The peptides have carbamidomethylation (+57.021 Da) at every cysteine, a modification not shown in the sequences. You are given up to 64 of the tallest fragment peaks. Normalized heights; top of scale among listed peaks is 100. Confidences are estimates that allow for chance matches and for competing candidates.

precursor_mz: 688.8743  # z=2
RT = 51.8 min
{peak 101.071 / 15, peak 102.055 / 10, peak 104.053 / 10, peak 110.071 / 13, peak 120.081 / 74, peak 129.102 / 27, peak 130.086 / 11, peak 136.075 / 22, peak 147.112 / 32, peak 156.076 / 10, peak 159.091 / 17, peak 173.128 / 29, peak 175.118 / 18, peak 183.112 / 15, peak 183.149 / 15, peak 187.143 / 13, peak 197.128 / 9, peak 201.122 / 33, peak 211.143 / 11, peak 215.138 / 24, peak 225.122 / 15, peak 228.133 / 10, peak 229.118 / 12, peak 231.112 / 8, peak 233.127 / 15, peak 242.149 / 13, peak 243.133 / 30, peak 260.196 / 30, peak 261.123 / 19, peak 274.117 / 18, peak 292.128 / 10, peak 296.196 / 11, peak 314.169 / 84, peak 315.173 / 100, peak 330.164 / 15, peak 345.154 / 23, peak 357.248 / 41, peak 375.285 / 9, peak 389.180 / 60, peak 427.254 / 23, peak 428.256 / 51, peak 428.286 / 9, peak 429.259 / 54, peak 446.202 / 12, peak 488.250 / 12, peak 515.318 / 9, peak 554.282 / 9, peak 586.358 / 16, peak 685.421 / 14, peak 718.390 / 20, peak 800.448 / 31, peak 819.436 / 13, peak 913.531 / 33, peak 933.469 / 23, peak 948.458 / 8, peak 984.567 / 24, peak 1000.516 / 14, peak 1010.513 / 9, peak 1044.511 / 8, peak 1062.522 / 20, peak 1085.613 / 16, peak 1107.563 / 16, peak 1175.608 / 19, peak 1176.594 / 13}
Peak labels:
147.11  y_1
260.20  y_2
357.25  y_3
428.29  y_4
515.32  y_5
586.36  y_6
685.42  y_7
800.45  y_8
913.53  y_9
984.57  y_10
1085.61  y_11
292.13  b_3
129.10  y_1-H2O
130.09  y_1-NH3
274.12  b_3-H2O
446.20  b_5-H2O
120.08  imm. F
Call: GSFTALN(deam)VASAPIK
How sure: 99%
Modified residues: deamidation on N7 | Formula: C62H101N15O20 | Precursor mass error: -0.5 ppm | Bonds covered: 11 of 13 | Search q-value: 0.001 | From protein: Uncharacterized protein LOC116307005 (LOC116307005, A0A6P8J4T9) | Measured neutral mass: 1375.734 Da | Order taken from the database: G1-F3

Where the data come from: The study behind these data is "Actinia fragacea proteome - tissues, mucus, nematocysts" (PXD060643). Sample from Actinia fragacea. Experimental condition: extract: SDT buffer protein extract, trypsin digest. Enzyme used for proteolysis: trypsin. These are HCD spectra acquired on Q Exactive HF.